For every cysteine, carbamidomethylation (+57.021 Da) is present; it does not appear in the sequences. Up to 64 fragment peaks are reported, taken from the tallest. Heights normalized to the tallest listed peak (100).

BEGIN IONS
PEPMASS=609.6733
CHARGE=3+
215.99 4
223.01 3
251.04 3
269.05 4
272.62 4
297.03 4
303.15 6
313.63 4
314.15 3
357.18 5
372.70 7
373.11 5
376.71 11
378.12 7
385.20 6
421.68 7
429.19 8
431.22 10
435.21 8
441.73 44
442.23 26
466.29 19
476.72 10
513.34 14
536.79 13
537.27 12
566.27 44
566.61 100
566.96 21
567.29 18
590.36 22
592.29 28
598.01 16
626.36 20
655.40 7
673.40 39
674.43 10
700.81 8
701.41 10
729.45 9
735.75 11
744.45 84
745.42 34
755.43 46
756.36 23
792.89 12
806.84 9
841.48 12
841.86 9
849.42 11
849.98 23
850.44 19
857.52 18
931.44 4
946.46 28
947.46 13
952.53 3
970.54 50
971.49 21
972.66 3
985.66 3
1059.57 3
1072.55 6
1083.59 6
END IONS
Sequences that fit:
1) RLENLESQIAELQRK, probability 0.99
Precursor error: -1.6 ppm
Share of listed intensity explained: 47%
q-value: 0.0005
From protein: Chaperone protein ClpB (clpB, A0A1E7YLA4)
Position in protein: 440-454
Neutral mass: 1825.998 Da
Explained peaks:
m/z 303.15: y2
m/z 431.22: y3
m/z 272.62: y4²⁺
m/z 673.40: y5
m/z 744.45: y6
m/z 372.70: y6²⁺
m/z 857.52: y7
m/z 429.19: y7²⁺
m/z 985.66: y8
m/z 1072.55: y9
m/z 536.79: y9²⁺
m/z 513.34: b4
m/z 626.36: b5
m/z 313.63: b5²⁺
m/z 755.43: b6
m/z 378.12: b6²⁺
m/z 421.68: b7²⁺
m/z 970.54: b8
m/z 1083.59: b9
m/z 655.40: y5-H2O
m/z 592.29: y10-H2O²⁺
m/z 952.53: b8-H2O
m/z 476.72: b8-H2O²⁺
m/z 674.43: y5+i
m/z 745.42: y6+i
m/z 756.36: b6+i
m/z 971.49: b8+i

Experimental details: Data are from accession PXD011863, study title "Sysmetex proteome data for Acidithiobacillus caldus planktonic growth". Taxonomy: Acidithiobacillus caldus. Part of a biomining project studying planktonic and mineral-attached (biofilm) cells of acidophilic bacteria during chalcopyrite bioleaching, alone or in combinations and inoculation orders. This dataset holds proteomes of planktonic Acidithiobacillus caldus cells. Sample conditions: material: planktonic cells. For digestion, trypsin was used. Spectrometer: LTQ Orbitrap Elite. Fragment m/z values are accurate only to about 0.5.